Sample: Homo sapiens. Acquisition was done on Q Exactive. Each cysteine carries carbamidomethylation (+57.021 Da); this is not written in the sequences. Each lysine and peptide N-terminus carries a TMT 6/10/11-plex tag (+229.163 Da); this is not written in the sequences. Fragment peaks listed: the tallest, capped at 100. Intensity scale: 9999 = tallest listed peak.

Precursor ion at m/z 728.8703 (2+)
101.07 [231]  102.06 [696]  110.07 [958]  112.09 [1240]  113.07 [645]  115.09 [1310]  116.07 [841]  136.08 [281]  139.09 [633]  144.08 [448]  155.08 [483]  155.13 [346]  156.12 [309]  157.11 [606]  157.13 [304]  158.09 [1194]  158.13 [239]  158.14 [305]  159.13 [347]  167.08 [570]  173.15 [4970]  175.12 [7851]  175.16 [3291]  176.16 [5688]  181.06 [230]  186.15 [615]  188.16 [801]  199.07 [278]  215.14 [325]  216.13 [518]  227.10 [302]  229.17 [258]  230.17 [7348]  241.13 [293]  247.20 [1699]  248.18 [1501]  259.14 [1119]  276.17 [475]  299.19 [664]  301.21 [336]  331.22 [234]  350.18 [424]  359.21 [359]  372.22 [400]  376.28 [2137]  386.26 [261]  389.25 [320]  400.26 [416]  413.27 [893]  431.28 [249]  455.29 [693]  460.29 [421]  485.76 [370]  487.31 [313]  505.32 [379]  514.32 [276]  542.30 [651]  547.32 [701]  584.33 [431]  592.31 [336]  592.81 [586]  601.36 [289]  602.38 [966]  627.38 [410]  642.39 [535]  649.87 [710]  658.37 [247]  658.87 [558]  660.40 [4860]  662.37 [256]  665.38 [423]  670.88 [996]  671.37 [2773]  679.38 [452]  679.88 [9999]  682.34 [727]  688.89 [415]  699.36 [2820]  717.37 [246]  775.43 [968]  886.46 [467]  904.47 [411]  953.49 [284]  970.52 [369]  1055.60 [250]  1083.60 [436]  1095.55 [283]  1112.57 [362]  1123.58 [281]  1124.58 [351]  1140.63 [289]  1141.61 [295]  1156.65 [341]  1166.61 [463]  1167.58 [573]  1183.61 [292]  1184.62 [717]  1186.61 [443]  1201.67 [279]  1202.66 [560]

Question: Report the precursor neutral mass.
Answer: From (m/z − 1.00728) × 2 we get 1455.726 Da.

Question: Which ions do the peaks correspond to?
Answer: 175.12 (y1 +R), 276.17 (y2 +T), 389.25 (y3 +L), 460.29 (y4 +A), 547.32 (y5 +S), 660.40 (y6 +L), 775.43 (y7 +D), 904.47 (y8 +E), 157.11 (y1-18), 158.09 (y1-17), 259.14 (y2-17), 372.22 (y3-17), 642.39 (y6-18), 886.46 (y8-18), 455.29 (b2-98), 584.33 (b3-98), 699.36 (b4-98), 970.52 (b7-98), 485.76 (b7-98^2), 1083.60 (b8-98), 542.30 (b8-98^2), 679.88 (precursor-98^2), 102.06 (imm E), 112.09 (imm R-17), 230.17 (whole tag)

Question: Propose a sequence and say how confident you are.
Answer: S[+79.9663]REDLSALTR (99%)

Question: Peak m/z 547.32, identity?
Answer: The ion observed at m/z 547.32 is y5. It represents the last 5 residues (SALTR), charge 1+.